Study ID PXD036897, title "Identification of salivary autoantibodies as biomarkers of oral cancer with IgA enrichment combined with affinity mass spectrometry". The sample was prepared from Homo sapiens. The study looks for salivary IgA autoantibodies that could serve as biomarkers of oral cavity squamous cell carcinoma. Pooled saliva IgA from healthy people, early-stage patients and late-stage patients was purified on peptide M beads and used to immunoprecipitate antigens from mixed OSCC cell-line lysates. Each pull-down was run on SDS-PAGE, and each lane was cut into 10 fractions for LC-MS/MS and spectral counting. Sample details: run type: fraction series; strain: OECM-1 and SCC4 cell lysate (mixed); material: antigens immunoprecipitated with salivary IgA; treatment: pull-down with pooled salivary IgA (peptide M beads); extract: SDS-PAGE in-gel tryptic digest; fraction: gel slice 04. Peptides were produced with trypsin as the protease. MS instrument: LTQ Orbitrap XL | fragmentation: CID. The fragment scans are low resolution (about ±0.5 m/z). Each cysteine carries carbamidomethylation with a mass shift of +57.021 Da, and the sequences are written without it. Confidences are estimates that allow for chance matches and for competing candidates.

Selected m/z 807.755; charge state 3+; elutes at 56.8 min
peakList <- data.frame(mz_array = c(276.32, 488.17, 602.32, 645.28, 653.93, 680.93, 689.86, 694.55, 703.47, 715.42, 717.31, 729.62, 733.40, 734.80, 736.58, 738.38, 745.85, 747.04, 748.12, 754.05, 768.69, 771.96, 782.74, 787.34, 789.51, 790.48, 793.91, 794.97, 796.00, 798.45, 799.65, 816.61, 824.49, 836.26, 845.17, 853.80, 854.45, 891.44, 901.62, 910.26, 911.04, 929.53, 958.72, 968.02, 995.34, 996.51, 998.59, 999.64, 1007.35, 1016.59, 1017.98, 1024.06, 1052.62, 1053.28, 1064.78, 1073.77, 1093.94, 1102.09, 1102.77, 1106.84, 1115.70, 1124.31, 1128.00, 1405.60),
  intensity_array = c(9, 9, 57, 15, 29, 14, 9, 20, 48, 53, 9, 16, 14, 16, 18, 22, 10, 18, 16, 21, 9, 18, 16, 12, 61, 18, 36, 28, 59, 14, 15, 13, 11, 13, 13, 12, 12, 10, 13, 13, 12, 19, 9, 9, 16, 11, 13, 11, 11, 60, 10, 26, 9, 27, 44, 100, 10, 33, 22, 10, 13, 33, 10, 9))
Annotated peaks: y2 = 276.32 | y4 = 488.17 | y5 = 602.32 | b11(2+) = 653.93 | b12(2+) = 703.47 | y6 = 715.42 | y13(2+) = 736.58 | b13(2+) = 747.04 | y14(2+) = 793.91 | y7-H2O = 798.45 | y7 = 816.61 | b7 = 836.26 | b15(2+) = 853.80 | b16-H2O(2+) = 901.62 | y8 = 929.53 | y9-H2O = 998.59 | y9 = 1016.59 | b18(2+) = 1024.06 | y18(2+) = 1052.62 | b19-H2O(2+) = 1064.78 | b19(2+) = 1073.77 | y19(2+) = 1102.09 | y10 = 1115.70 | b20(2+) = 1124.31 | b12 = 1405.60
Possible sequences:
  AFVNCDENSRLVSLTLNLVTR	high, 99%
Modified residues: only the fixed ones
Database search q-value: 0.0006
Observed mass: 2420.243 Da